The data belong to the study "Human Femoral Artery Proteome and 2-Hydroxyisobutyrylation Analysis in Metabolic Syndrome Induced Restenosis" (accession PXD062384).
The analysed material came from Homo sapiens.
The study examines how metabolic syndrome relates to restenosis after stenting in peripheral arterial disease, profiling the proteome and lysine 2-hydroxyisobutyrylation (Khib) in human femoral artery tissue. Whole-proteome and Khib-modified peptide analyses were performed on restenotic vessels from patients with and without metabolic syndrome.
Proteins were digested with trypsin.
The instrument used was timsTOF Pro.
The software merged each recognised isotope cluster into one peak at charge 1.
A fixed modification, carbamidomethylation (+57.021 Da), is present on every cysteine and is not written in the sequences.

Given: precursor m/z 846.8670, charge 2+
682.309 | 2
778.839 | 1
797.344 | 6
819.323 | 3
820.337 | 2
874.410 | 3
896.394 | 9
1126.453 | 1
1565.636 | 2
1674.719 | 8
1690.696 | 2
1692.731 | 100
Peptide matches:
- HSQTIDDPQCPSGTK with a sodium ion in place of a proton (+21.982 Da); the site is not settled (confidence 40%)
Marked peaks: 874.410 -> y8, 1126.453 -> y10, 682.309 -> b6, 819.323 -> b7, 1692.731 -> parent